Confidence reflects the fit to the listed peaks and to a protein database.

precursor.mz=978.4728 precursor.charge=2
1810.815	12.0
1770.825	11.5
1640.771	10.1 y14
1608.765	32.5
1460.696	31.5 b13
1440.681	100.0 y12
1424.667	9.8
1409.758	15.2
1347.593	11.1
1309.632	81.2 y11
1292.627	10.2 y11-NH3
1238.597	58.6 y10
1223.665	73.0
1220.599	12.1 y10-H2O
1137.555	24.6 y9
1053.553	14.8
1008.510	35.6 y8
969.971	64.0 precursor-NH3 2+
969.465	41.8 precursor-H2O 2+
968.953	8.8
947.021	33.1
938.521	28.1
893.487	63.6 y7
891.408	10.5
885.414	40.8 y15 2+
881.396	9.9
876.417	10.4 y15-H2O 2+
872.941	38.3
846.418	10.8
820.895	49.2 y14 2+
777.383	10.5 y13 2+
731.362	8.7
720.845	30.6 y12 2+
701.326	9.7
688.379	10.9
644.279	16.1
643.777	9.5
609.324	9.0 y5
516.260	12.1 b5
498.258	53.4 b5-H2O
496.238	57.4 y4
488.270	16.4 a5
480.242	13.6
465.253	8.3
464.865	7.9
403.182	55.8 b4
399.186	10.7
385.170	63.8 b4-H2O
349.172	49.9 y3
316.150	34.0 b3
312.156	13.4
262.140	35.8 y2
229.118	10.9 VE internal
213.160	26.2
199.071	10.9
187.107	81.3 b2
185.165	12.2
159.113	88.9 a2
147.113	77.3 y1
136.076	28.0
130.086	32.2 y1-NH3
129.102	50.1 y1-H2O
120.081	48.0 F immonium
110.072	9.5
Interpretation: SVESIMATEDRQLFSDK, probability 99%
PTMs: none; Calculated mass: 1954.9306 Da; Precursor error: +0.2 ppm; Share of listed intensity explained: 74%; Cleavages seen: 14 of 16; From protein: Carbamoyl-phosphate synthase [ammonia], mitochondrial (CPS1, P31327); Position in protein: 537-553; Protein's organism: Homo sapiens; Observed mass: 1954.931 Da

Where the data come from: The sample comes from Homo sapiens. The sample: method: Q Exactive, LC-MS/MS. Fragmentation used: HCD.